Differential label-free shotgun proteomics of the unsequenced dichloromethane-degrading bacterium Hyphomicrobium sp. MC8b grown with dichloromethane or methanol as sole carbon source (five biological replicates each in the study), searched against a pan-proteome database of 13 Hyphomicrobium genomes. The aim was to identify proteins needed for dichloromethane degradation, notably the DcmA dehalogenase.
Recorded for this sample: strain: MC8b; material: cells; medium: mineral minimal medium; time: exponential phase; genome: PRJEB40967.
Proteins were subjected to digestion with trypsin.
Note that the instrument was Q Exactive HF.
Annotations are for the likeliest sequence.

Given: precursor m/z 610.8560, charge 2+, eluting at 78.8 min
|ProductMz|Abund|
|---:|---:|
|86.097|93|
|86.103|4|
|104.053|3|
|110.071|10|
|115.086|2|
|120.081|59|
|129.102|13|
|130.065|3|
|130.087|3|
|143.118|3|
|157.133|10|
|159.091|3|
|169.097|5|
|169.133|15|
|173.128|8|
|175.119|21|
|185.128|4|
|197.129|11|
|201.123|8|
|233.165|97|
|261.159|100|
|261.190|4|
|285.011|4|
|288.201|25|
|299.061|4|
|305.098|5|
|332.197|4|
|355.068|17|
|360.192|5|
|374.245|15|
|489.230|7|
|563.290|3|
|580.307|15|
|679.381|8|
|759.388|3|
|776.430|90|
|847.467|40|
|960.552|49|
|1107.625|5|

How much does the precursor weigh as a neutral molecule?
Subtract 1.00728 from the m/z and multiply the result by 2: 1219.697 Da.

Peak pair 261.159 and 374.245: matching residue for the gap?
With a residue mass of 113.084, leucine or isoleucine (L/I) matches the gap of 113.086.

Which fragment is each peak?
86.097 imm. L/I, 120.081 imm. F, 157.133 internal-LA-CO, 169.097 internal-AP, 169.133 internal-PV-CO, 175.119 y1, 185.128 internal-LA, 197.129 internal-PV, 233.165 a2, 261.159 b2, 288.201 y2, 332.197 internal-FLA, 360.192 internal-PVY, 374.245 b3, 580.307 y4, 679.381 y5, 776.430 y6, 847.467 y7, 960.552 y8, 1107.625 y9

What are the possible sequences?
IFLAPVYELR - 99%

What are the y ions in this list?
y1, y2, y4, y5, y6, y7, y8 and y9.

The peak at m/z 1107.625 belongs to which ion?
At m/z 1107.625: y9, corresponding to the last 9 residues (FLAPVYELR), charge 1+.

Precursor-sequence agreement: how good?
The theoretical value, m/z 610.8555, yields a relative error of +0.8 ppm.

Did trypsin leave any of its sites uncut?
No, none.